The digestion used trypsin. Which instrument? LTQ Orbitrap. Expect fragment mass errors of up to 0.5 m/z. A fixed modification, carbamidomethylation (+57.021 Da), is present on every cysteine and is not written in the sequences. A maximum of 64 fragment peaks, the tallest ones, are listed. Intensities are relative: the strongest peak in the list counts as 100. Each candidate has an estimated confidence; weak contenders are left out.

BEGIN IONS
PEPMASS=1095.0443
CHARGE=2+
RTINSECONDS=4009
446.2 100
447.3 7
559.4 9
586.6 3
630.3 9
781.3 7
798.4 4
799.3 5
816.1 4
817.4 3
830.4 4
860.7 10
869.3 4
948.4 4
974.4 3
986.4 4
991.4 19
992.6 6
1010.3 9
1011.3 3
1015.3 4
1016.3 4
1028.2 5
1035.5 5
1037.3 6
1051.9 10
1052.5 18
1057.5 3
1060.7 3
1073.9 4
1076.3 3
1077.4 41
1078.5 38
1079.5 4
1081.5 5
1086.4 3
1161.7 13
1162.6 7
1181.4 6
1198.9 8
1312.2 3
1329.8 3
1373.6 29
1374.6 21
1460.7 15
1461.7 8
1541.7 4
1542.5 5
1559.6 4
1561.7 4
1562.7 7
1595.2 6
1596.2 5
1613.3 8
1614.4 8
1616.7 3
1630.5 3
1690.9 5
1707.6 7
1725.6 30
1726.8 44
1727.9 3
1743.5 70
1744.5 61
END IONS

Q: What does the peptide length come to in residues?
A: Residues: 20.

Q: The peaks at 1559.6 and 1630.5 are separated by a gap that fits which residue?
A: For a gap of 70.9, the match is alanine (A), with residue mass 71.0.

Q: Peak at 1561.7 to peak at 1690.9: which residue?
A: The peaks are 129.2 apart, matching glutamate (E) with residue mass 129.0.

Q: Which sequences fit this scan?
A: QLQEETSPDGIMTEALPPAR(+6.02), probability 0.99

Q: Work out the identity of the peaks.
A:
ion	m/z
y4	446.2
b16	1743.5
b16 M+1	1744.5
b16-NH3	1726.8
y13	1373.6
y13 M+1	1374.6
y9	991.4
y14	1460.7
y11	1161.7
y8	860.7
y5	559.4
b9-H2O	1010.3
y6	630.3
y14 M+1	1461.7
y15²⁺	781.3
y4 M+1	447.3
y11 M+1	1162.6
b11-NH3	1181.4
y9 M+1	992.6
y16	1690.9
b7-NH3	799.3
b9	1028.2
b14-NH3	1542.5
b14-H2O	1541.7
y15	1561.7
b14	1559.6
b7-H2O	798.4
b15	1630.5
b16-NH3 M+1	1727.9

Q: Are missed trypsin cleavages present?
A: Zero.

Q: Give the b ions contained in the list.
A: b9, b14, b15 and b16.

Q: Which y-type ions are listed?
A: y4, y5, y6, y8, y9, y11, y13, y14, y15 and y16.

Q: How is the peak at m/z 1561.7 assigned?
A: The ion y15 gives the peak at m/z 1561.7; it corresponds to the last 15 residues (TSPDGIMTEALPPAR), charge 1+.